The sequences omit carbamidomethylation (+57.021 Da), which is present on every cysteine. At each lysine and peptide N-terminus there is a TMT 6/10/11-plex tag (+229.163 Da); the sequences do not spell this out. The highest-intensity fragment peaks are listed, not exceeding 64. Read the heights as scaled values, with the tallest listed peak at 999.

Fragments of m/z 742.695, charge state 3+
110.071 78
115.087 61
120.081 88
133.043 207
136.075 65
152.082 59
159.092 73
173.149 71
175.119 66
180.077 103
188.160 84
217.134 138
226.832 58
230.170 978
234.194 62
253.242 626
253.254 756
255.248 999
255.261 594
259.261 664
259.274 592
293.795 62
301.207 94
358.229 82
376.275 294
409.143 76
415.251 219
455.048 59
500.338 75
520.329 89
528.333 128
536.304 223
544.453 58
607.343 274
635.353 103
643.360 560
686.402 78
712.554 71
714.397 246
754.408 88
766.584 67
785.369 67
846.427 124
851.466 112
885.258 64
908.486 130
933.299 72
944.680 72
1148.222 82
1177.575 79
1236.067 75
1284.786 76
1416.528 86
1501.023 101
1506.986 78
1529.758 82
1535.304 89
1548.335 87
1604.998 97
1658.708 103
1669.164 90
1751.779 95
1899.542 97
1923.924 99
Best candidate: AGGIDACQGDSGGPFACK
Estimated confidence: 99%
Share of listed intensity explained: 34%
Cleavages seen: 12 of 17
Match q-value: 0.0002
Protein match: Trypsin (MGAL_10B010590, A0A8B6E662)
Protein's organism: Mytilus galloprovincialis
Measured neutral mass: 2225.063 Da
Order not shown by the fragments: C7-G12
What each peak is:
| m/z | ion |
|---|---|
| 120.081 | F immonium |
| 133.043 | C(cam) immonium |
| 230.170 | tag ion |
| 301.207 | b1 |
| 358.229 | b2 |
| 376.275 | y1 |
| 415.251 | b3 |
| 500.338 | a4 |
| 528.333 | b4 |
| 536.304 | y2 |
| 607.343 | y3 |
| 643.360 | b5 |
| 686.402 | a6 |
| 714.397 | b6 |
| 754.408 | y4 |
| 851.466 | y5 |
| 908.486 | y6 |

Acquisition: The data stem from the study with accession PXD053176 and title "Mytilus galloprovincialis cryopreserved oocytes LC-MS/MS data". Sampled organism(s): Mytilus galloprovincialis. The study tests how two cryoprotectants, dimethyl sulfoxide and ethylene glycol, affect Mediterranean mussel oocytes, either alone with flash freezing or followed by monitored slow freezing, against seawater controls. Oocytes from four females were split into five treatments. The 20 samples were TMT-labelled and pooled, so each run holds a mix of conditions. Sample details: material: oocytes; multiplexed conditions: seawater control, DMSO 1.5 M, ethylene glycol 1.5 M, each cryoprotectant with flash freezing or monitored slow freezing; fraction: 3. For digestion, trypsin was used. Spectra were acquired on LTQ Orbitrap Elite.